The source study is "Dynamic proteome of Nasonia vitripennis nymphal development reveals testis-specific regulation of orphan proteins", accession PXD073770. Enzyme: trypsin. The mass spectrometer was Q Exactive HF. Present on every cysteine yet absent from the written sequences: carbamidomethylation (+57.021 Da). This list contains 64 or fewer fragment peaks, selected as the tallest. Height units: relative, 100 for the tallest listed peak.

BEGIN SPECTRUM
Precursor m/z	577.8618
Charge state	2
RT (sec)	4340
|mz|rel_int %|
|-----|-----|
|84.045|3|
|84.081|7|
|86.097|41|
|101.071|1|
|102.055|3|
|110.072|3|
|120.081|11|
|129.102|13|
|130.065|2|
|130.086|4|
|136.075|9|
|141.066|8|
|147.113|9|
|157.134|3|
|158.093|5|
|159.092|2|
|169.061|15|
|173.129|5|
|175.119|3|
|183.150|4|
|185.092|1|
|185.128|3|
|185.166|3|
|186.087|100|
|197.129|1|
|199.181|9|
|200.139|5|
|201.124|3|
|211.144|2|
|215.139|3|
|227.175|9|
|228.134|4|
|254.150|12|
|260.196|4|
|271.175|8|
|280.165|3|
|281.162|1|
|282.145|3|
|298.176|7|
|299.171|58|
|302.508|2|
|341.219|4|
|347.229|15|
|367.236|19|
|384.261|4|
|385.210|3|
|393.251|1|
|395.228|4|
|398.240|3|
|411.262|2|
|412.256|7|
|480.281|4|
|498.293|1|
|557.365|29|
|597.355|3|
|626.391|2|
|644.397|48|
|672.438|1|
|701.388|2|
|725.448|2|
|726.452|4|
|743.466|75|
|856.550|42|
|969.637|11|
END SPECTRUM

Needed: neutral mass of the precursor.
1153.709 Da; that is (m/z − 1.00728) times 2.

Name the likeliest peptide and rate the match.
ANLLVSPISLK
Assignment confidence: firm, 99%

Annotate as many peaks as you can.
Imm-K-NH3 84.081
Imm-L/I 86.097
y(1)-H2O 129.102
y(1)-NH3 130.086
y(1) 147.113
a(2) 158.093
b(2)-NH3 169.061
IS-CO internal 173.129
PI-CO internal 183.150
SP internal 185.092
b(2) 186.087
LL-CO internal 199.181
NL-CO internal 200.139
IS internal 201.124
PI internal 211.144
LL internal 227.175
NL internal 228.134
y(2) 260.196
a(3) 271.175
SPI-H2O internal 280.165
b(3)-H2O 281.162
b(3)-NH3 282.145
SPI internal 298.176
b(3) 299.171
NLL internal 341.219
y(3) 347.229
a(4) 384.261
SPIS internal 385.210
b(4)-NH3 395.228
PISL internal 411.262
b(4) 412.256
y(5) 557.365
y(6)-H2O 626.391
y(6) 644.397
y(7)-H2O 725.448
y(7) 743.466
y(8) 856.550
y(9) 969.637

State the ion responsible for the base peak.
m/z 186.087: b(2), the first 2 residues (AN), charge 1+.